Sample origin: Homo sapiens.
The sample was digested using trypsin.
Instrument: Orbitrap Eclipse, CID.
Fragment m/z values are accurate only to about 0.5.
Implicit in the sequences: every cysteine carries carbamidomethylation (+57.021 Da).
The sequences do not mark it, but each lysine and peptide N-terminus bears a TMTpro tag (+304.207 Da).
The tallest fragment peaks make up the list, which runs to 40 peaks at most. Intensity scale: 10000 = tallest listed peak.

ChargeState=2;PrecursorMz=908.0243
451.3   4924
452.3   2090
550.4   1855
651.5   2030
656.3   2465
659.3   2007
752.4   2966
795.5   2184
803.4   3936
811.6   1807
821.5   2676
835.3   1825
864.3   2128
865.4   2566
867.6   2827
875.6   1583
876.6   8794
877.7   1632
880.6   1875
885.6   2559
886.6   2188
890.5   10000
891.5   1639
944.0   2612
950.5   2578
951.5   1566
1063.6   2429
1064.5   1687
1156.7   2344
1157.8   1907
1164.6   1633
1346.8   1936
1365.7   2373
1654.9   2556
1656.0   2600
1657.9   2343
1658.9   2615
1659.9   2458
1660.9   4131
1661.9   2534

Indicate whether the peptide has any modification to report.
None.

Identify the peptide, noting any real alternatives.
TSEAQELTTVK
Estimated probability: 99%
Also possible: n/a

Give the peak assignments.
m/z 451.3: y1
m/z 550.4: y2
m/z 651.5: y3
m/z 752.4: y4
m/z 803.4: b5-H2O
m/z 821.5: b5
m/z 865.4: y5
m/z 950.5: b6
m/z 951.5: b6 isotope
m/z 1063.6: b7
m/z 1064.5: b7 isotope
m/z 1164.6: b8
m/z 1346.8: b10-H2O

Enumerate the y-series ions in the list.
y1, y2, y3, y4 and y5.

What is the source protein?
WD repeat-containing protein 17 (WDR17, Q8IZU2), residues 792 to 802.